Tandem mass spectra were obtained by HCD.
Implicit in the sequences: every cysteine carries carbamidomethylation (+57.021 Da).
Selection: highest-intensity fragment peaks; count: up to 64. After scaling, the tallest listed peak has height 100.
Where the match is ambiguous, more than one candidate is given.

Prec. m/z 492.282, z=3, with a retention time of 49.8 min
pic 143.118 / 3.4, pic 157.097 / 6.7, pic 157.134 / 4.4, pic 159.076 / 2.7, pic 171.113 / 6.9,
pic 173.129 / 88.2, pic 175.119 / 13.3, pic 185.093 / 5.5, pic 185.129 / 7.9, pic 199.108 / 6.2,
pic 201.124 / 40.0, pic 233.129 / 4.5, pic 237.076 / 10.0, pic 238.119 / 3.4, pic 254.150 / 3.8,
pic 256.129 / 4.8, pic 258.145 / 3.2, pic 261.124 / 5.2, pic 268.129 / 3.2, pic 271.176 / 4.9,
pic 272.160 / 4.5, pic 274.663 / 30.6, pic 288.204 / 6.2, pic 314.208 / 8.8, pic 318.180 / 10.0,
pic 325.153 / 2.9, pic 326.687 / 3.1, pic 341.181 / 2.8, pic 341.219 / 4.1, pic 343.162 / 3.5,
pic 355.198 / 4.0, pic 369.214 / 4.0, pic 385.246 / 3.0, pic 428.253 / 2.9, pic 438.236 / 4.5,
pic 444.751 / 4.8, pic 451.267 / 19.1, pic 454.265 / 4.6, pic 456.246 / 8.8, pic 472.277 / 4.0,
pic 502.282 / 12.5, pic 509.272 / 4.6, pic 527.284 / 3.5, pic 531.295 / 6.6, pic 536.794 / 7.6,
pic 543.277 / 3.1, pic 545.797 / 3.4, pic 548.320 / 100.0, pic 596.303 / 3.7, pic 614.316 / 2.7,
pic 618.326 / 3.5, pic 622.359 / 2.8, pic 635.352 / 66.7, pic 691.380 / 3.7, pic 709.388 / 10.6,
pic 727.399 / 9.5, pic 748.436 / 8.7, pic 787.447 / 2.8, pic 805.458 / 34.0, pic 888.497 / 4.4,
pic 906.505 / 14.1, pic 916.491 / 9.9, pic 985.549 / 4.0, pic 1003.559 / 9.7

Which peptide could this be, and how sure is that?
1) SLLASPTGLSPYLR - 99%

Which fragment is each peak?
143.118 internal-GL-CO | 157.097 internal-SP-CO | 157.134 internal-LA-CO | 159.076 internal-AS | 171.113 internal-GL | 173.129 a2 | 175.119 y1 | 185.093 internal-SP | 185.129 internal-LA | 199.108 internal-PT | 201.124 b2 | 233.129 internal-PY-CO | 238.119 internal-ASP-H2O | 254.150 internal-LAS-H2O | 256.129 internal-ASP | 258.145 internal-GLS | 261.124 internal-PY | 271.176 y2-NH3 | 272.160 internal-LAS | 274.663 y4^2 | 288.204 y2 | 314.208 b3 | 318.180 y5^2 | 343.162 internal-SPTG | 355.198 internal-GLSP | 369.214 internal-LASP | 385.246 b4 | 444.751 y8-H2O^2 | 451.267 y3 | 454.265 b5-H2O | 456.246 internal-PTGLS | 472.277 b5 | 502.282 y9^2 | 531.295 y4-NH3 | 536.794 y10-H2O^2 | 545.797 y10^2 | 548.320 y4 | 618.326 y5-NH3 | 635.352 y5 | 709.388 b8-H2O | 727.399 b8 | 748.436 y6 | 787.447 y7-H2O | 805.458 y7 | 888.497 y8-H2O | 906.505 y8 | 985.549 y9-H2O | 1003.559 y9

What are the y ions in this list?
y1, y2, y3, y4, y5, y6, y7, y8, y9 and y10.

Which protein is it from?
Cryptochrome-2 (CRY2, Q49AN0), residues 262 to 275 (not unique: other genes encoding it, 1).

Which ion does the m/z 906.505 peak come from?
That's y8 at m/z 906.505, in other words the last 8 residues (TGLSPYLR), charge 1+.